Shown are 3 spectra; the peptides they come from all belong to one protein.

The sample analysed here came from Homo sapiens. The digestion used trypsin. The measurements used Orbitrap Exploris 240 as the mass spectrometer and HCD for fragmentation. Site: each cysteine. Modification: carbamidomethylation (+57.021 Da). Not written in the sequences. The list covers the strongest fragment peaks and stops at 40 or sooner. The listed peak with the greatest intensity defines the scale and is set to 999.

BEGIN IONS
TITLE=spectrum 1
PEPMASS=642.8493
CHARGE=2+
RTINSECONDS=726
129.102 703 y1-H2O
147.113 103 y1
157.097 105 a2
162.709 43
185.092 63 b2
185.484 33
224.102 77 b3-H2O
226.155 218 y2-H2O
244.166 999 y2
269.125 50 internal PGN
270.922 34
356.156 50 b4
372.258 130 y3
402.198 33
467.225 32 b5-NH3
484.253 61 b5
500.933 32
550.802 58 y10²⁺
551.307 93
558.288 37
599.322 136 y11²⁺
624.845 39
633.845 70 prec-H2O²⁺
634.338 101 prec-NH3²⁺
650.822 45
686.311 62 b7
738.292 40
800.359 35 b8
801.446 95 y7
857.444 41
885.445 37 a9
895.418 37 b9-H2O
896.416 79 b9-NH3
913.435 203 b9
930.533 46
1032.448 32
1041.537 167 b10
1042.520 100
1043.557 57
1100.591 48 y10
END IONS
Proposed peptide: SPGNKSDNIKPK
Conf.: 99%

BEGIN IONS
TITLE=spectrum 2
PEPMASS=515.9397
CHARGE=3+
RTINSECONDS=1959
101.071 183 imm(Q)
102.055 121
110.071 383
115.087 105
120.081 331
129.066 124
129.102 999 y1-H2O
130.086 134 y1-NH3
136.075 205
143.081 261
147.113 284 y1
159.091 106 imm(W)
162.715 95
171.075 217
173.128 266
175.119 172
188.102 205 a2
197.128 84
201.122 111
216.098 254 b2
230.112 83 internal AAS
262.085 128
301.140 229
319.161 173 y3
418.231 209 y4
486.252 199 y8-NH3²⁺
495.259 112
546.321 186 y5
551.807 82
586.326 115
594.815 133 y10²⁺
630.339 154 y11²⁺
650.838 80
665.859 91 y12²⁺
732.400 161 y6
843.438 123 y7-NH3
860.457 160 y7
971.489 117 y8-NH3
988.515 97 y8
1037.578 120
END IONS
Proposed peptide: NTAASLQQWKVGDK
Conf.: 99%

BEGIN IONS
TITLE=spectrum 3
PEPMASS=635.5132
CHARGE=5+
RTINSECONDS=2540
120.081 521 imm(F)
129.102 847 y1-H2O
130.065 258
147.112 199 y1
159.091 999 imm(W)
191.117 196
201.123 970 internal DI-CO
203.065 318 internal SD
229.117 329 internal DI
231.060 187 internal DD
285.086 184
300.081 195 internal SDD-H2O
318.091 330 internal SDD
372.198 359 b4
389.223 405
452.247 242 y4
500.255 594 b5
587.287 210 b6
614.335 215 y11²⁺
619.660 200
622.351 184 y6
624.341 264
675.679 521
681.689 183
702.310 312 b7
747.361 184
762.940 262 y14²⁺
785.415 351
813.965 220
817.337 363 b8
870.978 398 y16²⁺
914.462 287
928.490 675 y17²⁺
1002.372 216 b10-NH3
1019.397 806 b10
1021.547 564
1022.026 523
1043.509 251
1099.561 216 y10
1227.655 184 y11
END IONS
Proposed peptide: RGTGQSDDSDIWDDTALIKAYDKAVASFK
Conf.: 99%

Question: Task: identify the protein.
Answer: Survival motor neuron protein (SMN1, Q16637).

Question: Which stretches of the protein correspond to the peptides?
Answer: RGTGQSDDSDIWDDTALIKAYDKAVASFK (23-51), NTAASLQQWKVGDK (84-97), SPGNKSDNIKPK (175-186).

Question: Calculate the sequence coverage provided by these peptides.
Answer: Coverage 19% (55/294 residues).